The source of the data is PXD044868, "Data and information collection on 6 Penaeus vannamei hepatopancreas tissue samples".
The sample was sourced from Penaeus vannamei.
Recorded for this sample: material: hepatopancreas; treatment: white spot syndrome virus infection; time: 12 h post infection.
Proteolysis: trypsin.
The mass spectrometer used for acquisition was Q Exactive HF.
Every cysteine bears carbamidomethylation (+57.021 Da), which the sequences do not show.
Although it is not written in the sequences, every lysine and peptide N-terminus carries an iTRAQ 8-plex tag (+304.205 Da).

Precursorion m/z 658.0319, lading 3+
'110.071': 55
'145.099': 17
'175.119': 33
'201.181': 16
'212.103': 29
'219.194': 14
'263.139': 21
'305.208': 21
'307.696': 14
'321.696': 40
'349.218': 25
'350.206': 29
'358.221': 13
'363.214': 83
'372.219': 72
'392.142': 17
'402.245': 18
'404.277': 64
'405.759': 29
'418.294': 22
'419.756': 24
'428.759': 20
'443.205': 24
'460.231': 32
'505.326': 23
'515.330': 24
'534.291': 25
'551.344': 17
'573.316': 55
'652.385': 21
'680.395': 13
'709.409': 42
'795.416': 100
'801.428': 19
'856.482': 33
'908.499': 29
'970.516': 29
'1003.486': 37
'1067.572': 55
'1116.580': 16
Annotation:
175.119  y1 +R
460.231  y4 +PGM
573.316  y5 +I
801.428  y7 +LD
1003.486  y9 +SD
1116.580  y10 +I
418.294  b1 +L
505.326  b2 +S
321.696  b3(2+) +H
372.219  b4(2+) +T
428.759  b5(2+) +L
443.205  y4-NH3
363.214  b4-H2O(2+)
419.756  b5-H2O(2+)
110.071  immonium H
Proposed peptides:
#1 LSHTLISDLDIPGMR (confidence 0.99)
Mods: only the fixed ones
Theoretical neutral mass: 1971.0766 Da
Share of listed intensity explained: 44%
Cleavages seen: 10 of 14
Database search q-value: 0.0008
Protein match: Heme oxygenase (C7M84_018713, A0A3R7LZT1)
Position in protein: 28-42
Species: Penaeus vannamei